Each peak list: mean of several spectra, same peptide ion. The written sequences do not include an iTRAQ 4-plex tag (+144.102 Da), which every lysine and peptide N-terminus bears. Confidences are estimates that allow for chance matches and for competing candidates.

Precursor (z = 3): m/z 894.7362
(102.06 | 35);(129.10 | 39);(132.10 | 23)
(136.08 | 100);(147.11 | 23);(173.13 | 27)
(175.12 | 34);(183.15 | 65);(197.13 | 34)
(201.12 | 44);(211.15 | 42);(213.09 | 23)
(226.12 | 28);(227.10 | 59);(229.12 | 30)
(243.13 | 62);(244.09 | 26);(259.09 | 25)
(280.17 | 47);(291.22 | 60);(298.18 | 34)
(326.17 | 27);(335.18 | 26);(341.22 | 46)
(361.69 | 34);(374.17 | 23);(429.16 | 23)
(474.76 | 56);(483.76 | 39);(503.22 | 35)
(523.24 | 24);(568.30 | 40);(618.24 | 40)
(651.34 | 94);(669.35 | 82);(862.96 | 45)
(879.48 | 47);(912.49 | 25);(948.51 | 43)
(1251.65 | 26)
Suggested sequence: HATNTPISIDGVPEFEDGTS(ph)EEL, tentative, 55% / HATNTPISIDGVPEFEDGT(ph)SEEL, doubtful, 30%
The peaks do not settle the modification site.
Assigned peaks for the first candidate: y1 (132.10), b4 (568.30), b5 (669.35), b5++ (335.18), b7 (879.48), b8++ (483.76), b11 (1251.65), y2-H2O (243.13), b5-H2O (651.34), b5-H2O++ (326.17), b8-H2O (948.51), b8-H2O++ (474.76), internal PIS-H2O (280.17), internal PIS (298.18), internal PEF (374.17), internal PEFE (503.22), internal PEFED (618.24), imm E (102.06)

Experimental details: Species: Plasmodium falciparum. Which fragmentation method? HCD.